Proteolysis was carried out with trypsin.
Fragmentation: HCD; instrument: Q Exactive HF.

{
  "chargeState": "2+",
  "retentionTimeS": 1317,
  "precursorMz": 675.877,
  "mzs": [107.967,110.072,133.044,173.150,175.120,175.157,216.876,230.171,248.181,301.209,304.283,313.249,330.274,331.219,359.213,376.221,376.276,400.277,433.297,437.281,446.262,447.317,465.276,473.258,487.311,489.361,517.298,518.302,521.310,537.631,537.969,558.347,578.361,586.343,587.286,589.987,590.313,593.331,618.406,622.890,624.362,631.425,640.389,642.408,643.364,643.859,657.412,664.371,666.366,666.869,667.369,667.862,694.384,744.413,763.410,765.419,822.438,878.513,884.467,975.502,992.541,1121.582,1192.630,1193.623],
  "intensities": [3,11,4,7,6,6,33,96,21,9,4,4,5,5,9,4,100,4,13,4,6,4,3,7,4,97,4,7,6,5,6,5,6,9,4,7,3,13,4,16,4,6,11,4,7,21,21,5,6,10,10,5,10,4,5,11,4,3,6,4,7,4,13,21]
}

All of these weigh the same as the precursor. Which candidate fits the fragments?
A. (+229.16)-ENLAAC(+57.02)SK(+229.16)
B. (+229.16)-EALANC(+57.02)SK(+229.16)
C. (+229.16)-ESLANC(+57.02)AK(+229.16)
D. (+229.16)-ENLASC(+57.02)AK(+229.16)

(+229.16)-ENLASC(+57.02)AK(+229.16) (D). A count of matched b and y ions gives 8 for A, 3 for B, 5 for C and 10 for D.

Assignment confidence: almost certain, 99%
Matched peaks: 133.04 imm. C(cam), 230.17 tag ion, 331.22 a1, 359.21 b1, 376.28 y1, 447.32 y2, 473.26 b2, 558.35 a3, 586.34 b3, 590.31 y3-NH3, 666.87 p-H2O^2, 667.37 p-NH3^2, 694.38 y4, 744.41 b5, 765.42 y5, 878.51 y6, 975.50 y7-NH3, 992.54 y7